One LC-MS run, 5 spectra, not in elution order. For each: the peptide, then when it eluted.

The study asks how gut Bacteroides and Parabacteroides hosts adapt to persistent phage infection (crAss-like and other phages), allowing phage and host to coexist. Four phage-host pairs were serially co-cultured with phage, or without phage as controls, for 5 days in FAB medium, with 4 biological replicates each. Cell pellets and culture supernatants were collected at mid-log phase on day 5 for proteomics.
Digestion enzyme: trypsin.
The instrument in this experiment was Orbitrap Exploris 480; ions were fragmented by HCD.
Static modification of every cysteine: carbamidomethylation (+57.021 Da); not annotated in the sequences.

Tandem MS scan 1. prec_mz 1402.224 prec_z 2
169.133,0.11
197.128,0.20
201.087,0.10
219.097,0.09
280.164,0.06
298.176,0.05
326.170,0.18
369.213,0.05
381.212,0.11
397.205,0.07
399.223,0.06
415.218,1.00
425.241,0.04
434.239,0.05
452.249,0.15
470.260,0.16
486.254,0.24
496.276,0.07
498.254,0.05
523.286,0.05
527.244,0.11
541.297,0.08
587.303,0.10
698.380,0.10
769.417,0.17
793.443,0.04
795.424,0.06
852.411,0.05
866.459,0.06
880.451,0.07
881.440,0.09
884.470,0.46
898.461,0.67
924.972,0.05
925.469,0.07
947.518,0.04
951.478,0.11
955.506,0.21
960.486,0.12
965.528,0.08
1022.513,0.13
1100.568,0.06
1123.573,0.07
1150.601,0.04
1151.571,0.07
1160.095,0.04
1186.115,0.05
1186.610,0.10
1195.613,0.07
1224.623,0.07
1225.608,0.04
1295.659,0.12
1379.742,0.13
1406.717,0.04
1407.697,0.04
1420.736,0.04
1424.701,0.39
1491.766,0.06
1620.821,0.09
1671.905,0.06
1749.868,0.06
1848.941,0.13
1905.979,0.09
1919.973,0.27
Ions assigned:
* 219.097 = y2
* 415.218 = y4
* 486.254 = y5
* 587.303 = y6
* 884.470 = y9
* 955.506 = y10
* 1379.742 = y14
* 1905.979 = y19
* 698.380 = b6
* 769.417 = b7
* 898.461 = b8
* 1123.573 = b10
* 1224.623 = b11
* 1295.659 = b12
* 1424.701 = b13
* 1620.821 = b15
* 1749.868 = b16
* 1848.941 = b17
* 924.972 = b17++
* 1919.973 = b18
* 960.486 = b18++
* 201.087 = y2-H2O
* 397.205 = y4-H2O
* 866.459 = y9-H2O
* 880.451 = b8-H2O
* 881.440 = b8-NH3
* 951.478 = b18-H2O++
* 1100.568 = b21-NH3++
* 1150.601 = b22-H2O++
* 1186.115 = b23-H2O++
* 1186.610 = b23-NH3++
* 169.133 = internal PV-CO
* 197.128 = internal PV
* 280.164 = internal PTV-H2O
* 298.176 = internal PTV
* 326.170 = internal EPV
* 369.213 = internal VAPT
* 399.223 = internal VEVA
* 425.241 = internal PVEV
* 470.260 = internal PTVTA
* 496.276 = internal PVEVA
* 527.244 = internal PQTAE
* 925.469 = b17++ M+1
Peptide call: AKQQELAEPQTAEPVEVAPTVTAPVEA (confident, 99%)
RT (min): 80.8

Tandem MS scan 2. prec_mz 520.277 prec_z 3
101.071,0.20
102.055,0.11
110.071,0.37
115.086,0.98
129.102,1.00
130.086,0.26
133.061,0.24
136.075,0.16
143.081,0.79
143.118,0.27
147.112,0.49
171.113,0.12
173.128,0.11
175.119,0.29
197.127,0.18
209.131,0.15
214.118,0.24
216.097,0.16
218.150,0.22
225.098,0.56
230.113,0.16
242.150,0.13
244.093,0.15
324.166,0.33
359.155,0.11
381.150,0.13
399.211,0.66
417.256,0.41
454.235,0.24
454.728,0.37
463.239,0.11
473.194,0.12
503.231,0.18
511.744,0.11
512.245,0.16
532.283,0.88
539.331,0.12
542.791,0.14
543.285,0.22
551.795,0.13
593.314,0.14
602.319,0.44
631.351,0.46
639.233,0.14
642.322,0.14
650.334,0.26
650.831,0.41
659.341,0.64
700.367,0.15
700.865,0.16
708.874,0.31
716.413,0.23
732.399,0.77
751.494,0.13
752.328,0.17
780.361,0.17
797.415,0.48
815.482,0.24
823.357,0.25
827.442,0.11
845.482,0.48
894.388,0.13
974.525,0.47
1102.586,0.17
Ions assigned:
* 175.119 = y1
* 417.256 = y3
* 209.131 = y3++
* 532.283 = y4
* 631.351 = y5
* 732.399 = y6
* 845.482 = y7
* 974.525 = y8
* 1102.586 = y9
* 551.795 = y9++
* 602.319 = y10++
* 659.341 = y11++
* 708.874 = y12++
* 143.081 = b2
* 242.150 = b3
* 542.791 = y9-H2O++
* 543.285 = y9-NH3++
* 593.314 = y10-H2O++
* 650.334 = y11-H2O++
* 650.831 = y11-NH3++
* 700.367 = y12-NH3++
* 115.086 = a2
* 143.118 = internal AV-CO
* 171.113 = internal AV
* 214.118 = internal VN
* 216.097 = internal NT
* 230.113 = internal TQ
* 359.155 = internal TQE
* 101.071 = immonium Q
* 102.055 = immonium E
* 700.865 = y12-NH3++ M+1
Peptide call: AAVNTQELTVN[+0.9840]NKR (confident, 99%)
RT (min): 43.6

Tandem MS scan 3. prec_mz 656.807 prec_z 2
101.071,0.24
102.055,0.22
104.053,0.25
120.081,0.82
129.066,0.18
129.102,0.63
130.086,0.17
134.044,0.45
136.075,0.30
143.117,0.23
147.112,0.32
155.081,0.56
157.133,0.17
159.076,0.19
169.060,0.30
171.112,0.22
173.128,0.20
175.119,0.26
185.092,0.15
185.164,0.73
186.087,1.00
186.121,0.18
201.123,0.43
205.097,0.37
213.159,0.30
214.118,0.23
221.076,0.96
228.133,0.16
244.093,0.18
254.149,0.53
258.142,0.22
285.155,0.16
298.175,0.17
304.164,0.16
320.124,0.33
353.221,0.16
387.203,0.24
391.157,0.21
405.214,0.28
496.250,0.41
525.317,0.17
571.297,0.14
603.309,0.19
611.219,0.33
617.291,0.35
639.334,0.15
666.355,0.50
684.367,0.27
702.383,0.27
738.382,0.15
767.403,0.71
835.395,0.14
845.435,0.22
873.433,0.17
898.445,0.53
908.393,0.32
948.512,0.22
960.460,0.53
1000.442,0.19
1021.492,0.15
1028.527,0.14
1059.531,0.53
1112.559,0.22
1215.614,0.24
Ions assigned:
* 134.044 = y1
* 221.076 = y2
* 611.219 = y6
* 908.393 = y9
* 205.097 = b2
* 304.164 = b3
* 405.214 = b4
* 702.383 = b7
* 1021.492 = b10
* 387.203 = b4-H2O
* 571.297 = b6-H2O
* 684.367 = b7-H2O
* 244.093 = internal GDA
* 258.142 = internal GVT
* 298.175 = internal VTP
* 320.124 = internal FGD
* 391.157 = internal FGDA
* 617.291 = internal PSIFGD
* 120.081 = immonium F
Peptide call: FGVTPSIFGDASD (confident, 99%)
RT (min): 104.8

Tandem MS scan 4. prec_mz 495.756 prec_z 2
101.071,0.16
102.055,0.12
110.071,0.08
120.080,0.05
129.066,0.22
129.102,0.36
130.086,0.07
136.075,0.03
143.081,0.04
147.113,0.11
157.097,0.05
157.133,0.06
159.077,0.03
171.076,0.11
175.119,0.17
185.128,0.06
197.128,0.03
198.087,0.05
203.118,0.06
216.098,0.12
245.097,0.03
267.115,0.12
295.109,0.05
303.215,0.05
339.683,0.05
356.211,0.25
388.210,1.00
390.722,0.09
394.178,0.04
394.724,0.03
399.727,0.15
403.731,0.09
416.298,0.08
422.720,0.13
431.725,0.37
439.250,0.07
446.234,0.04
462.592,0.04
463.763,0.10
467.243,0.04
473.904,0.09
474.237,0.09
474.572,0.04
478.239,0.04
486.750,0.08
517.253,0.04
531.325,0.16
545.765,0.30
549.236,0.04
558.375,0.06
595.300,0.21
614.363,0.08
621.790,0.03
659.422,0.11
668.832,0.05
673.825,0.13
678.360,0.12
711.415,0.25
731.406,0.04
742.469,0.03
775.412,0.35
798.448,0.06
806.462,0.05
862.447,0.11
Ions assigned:
* 175.119 = y1
* 303.215 = y2
* 416.298 = y3
* 531.325 = y4
* 678.360 = y5
* 339.683 = y5++
* 775.412 = y6
* 388.210 = y6++
* 862.447 = y7
* 431.725 = y7++
* 467.243 = y8++
* 129.066 = b2
* 216.098 = b3
* 614.363 = y5-CH4SO
* 711.415 = y6-CH4SO
* 356.211 = y6-CH4SO++
* 798.448 = y7-CH4SO
* 399.727 = y7-CH4SO++
* 422.720 = y7-H2O++
* 198.087 = b3-H2O
* 101.071 = a2
* 486.750 = p-H2O++
* 159.077 = internal AS
* 245.097 = internal PM[+15.9949]
Peptide call: GASPM[+15.9949]DIKR (confident, 99%)
RT (min): 37.4

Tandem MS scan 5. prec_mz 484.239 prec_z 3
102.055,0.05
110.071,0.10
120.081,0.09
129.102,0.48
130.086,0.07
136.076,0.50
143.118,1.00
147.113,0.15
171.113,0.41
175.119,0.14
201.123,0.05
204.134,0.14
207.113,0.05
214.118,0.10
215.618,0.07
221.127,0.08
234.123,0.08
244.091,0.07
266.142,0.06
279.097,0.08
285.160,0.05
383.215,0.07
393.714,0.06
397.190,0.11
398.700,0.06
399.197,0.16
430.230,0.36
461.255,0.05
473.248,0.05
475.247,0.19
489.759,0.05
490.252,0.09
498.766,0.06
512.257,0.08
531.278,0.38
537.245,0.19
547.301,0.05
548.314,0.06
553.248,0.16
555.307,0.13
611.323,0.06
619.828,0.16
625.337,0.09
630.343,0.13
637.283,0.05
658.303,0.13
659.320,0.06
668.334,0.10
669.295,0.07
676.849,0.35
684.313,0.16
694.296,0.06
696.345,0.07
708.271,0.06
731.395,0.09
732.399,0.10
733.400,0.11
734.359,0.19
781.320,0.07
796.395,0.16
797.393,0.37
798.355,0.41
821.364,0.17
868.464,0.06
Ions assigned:
* 147.113 = y1
* 204.134 = y2
* 430.230 = y4
* 215.618 = y4++
* 531.278 = y5
* 266.142 = y5++
* 630.343 = y6
* 658.303 = b6
* 821.364 = b7
* 129.102 = y1-H2O
* 130.086 = y1-NH3
* 102.055 = immonium E
* 136.076 = immonium Y
Peptide call: IKN[+0.9840]GEDYVTPEGK (probable, 90%)
RT (min): 40.8